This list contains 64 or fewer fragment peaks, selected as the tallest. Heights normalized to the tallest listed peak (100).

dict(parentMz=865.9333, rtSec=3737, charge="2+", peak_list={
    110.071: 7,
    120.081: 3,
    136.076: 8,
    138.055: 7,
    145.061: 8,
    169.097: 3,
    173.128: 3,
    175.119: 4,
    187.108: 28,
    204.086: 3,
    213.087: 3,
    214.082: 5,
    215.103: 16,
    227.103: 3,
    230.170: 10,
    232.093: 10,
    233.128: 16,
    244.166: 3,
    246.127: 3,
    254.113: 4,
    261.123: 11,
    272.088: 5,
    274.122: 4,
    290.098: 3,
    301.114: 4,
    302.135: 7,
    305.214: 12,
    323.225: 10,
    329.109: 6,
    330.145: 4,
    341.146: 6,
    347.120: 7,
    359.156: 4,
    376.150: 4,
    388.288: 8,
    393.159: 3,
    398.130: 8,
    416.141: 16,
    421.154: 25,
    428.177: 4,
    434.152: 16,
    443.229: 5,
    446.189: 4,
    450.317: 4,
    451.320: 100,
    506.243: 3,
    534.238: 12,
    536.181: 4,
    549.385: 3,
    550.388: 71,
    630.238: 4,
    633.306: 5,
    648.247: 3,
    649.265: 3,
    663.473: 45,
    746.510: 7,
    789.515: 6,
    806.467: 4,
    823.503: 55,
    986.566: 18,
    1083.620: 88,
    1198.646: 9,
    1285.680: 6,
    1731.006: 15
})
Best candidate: DVSGSSDPYC[+57.0215]LVK[+304.2071] [99%]
PTMs: carbamidomethylation on C10 and a TMTpro tag on K13; Elemental formula: C68[13C]7H120N16[15N]2O26S; Theoretical neutral mass: 1729.8517 Da; Backbone bonds with an ion: 11 of 12; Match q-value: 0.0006; Source protein: RAS protein activator like 1 (Rasal1, D3ZHY9); Position in protein: 21-33; Residues the ladder does not order: D1-V2
Peak assignments: 451.320 y1, 1083.620 y6, 550.388 y2, 823.503 y4, 663.473 y3, 187.108 a2, 421.154 int. PYC[+57.0215], 986.566 y5, 233.128 int. PY-CO, 215.103 b2, 305.214 cleaved tag, 534.238 int. PYC[+57.0215]L, 261.123 int. PY, 232.093 int. SGS, 1198.646 y7, 136.076 Imm-Y, 145.061 int. SG, 302.135 b3, 347.120 int. GSSD, 1285.680 y8, 341.146 b4-H2O, 633.306 int. PYC[+57.0215]LV, 272.088 int. SSD-H2O, 214.082 int. SGS-H2O, 376.150 int. DPY, 428.177 b5-H2O, 536.181 int. DPYC[+57.0215], 359.156 b4, 446.189 b5, 630.238 b7-H2O, 274.122 int. C[+57.0215]L, 648.247 b7, 290.098 int. SSD, 213.087 int. DP, 246.127 int. C[+57.0215]L-CO

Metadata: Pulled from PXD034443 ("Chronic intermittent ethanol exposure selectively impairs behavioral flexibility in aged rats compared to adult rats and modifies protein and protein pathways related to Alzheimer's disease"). The biological source of the sample is Rattus norvegicus. Sample details: material: hippocampus; time: young adult (8 weeks old at start); tmt mix: ethanol gavage and water gavage rats; fraction: 14. Protease: trypsin. Analysis was carried out on Q Exactive HF.